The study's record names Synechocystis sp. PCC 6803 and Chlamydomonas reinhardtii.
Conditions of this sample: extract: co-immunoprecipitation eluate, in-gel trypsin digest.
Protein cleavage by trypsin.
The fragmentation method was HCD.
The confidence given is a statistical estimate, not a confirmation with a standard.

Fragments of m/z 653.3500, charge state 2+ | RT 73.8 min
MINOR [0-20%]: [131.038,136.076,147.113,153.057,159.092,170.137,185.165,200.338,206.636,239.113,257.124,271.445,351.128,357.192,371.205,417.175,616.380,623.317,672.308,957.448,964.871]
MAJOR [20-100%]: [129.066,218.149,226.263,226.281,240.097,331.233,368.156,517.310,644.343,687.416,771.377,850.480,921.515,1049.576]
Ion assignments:
147.113,y1+
218.149,y2+
331.233,y3+
517.310,y4+
616.380,y5+
687.416,y6+
850.480,y7+
921.515,y8+
1049.576,y9+
257.124,b2+
239.113,b2-H2O+
240.097,b2-NH3+
368.156,b3-NH3+
672.308,b6-H2O+
771.377,b7-H2O+
957.448,b8-H2O+
644.343,prec-H2O++
357.192,int. AVW
371.205,int. WLA
136.076,Y immonium
159.092,W immonium
Best match: QQQAYAVWLAK
Confidence: near certain
Mods: none
Theoretical neutral mass: 1304.6877 Da
Explained intensity: 62%
Bond coverage: 9 of 10
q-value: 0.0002
Protein match: Eukaryotic translation initiation factor 3 subunit H (CHLRE_16g676314v5, A8JBC8)
Taxon: Chlamydomonas reinhardtii